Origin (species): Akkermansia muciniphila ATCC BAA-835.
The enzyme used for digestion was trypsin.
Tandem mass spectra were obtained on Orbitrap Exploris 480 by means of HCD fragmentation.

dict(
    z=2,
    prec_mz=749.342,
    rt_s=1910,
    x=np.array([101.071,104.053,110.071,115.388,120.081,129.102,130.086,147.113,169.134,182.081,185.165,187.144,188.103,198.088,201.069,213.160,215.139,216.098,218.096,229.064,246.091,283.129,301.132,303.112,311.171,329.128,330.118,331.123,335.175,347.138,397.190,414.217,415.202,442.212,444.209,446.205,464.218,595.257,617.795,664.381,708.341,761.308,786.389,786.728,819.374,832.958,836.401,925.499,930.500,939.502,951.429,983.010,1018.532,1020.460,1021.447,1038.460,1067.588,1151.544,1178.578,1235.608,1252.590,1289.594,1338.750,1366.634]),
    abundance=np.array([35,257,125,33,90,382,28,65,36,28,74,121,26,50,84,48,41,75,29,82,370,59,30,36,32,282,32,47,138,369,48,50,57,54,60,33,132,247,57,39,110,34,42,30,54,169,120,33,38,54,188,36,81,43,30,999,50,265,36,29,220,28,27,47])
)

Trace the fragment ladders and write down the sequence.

The uncharged mass of the precursor at m/z 749.342 (2+) is 1496.669 Da.

y series, read from the C-terminus, starting from water plus a proton (19.018):
y1 147.113: +128.095 = K
y3 335.175: +188.062 = a gap consistent with G + M, or S + T
y4 464.218: +129.043 = E
y5 595.257: +131.039 = M
y6 708.341: +113.084 = L/I
y7 836.401: +128.060 = Q
y8 951.429: +115.028 = D
y9 1038.460: +87.031 = S
y10 1151.544: +113.084 = L/I
y11 1252.590: +101.046 = T
y12 1366.634: +114.044 = N
Step from the final y ion to the whole peptide (MH+): 131.04 = M

b series, N-terminal residue first, counted from a proton (1.007):
b2 246.091: +245.084 = a gap consistent with M + N
b3 347.138: +101.047 = T

From these steps alone: MNTLSDQLME[188.062 Da]K. Each L may be isoleucine.

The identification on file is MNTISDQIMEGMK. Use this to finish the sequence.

188.062 = GM (calculated 188.062)
The whole peptide comes to 1496.667 Da, against 1496.669 measured.

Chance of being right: 99%
Assignments:
101.07,imm Q
104.05,imm M
129.10,y1-H2O
130.09,y1-NH3
147.11,y1
187.14,int. TI-CO
188.10,int. NT-CO
198.09,int. NT-H2O
215.14,int. TI
216.10,int. NT
218.10,a2
229.06,b2-NH3
246.09,b2
329.13,b3-H2O
331.12,int. SDQ
335.18,y3
347.14,b3
442.21,b4-H2O
444.21,int. ISDQ
446.21,y4-H2O
464.22,y4
595.26,y5
617.80,y11-H2O^2
708.34,y6
819.37,y7-NH3
836.40,y7
951.43,y8
1038.46,y9
1151.54,y10
1252.59,y11
1366.63,y12